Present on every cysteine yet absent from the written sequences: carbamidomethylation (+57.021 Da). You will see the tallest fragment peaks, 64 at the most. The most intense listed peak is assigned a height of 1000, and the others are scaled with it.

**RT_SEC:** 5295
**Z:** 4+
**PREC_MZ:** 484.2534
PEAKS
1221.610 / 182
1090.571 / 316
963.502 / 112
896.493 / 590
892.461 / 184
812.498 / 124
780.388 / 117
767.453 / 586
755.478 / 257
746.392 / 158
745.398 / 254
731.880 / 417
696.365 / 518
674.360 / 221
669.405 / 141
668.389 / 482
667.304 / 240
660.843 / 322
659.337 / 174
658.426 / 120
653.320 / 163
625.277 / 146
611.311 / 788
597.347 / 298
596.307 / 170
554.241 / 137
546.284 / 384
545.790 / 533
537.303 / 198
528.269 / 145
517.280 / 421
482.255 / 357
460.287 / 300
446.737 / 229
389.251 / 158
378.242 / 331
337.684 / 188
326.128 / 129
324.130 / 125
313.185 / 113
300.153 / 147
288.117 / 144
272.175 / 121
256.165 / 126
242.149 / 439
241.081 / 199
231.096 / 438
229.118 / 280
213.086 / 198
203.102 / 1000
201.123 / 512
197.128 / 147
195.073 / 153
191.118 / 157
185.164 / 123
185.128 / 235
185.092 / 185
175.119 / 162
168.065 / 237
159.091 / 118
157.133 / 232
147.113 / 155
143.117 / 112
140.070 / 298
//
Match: TEGALAAVMGHEVAHATLR 99%
Formula: C82H136N26O26S | Theoretical neutral mass: 1932.9840 Da | Error: +0.3 ppm | Share of listed intensity explained: 62% | Backbone bonds with an ion: 15 of 18 | Order not shown by the fragments: T1-E2, A4-L5, T17-L18
Matched peaks: 175.119 y1, 389.251 y3, 460.287 y4, 597.347 y5, 668.389 y6, 767.453 y7, 896.493 y8, 517.280 y9^2+, 1090.571 y10, 545.790 y10^2+, 1221.610 y11, 611.311 y11^2+, 660.843 y12^2+, 696.365 y13^2+, 731.880 y14^2+, 231.096 b2, 288.117 b3, 213.086 b2-H2O, 596.307 b7-H2O, 203.102 a2, 157.133 internal AL-CO, 185.128 internal AL, 201.123 internal EV-CO, 229.118 internal EV, 242.149 internal GAL, 256.165 internal ALA, 300.153 internal EVA, 313.185 internal GALA, 324.130 internal GHE, 326.128 internal MGH

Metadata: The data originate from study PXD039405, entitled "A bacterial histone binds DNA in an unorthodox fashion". Sample conditions: organism: Bdellovibrio bacteriovorus; material: cells; extract: whole cell extract; method: Q Exactive, HCD, 120 min gradient. The sample was digested using trypsin. Ions fragmented via HCD.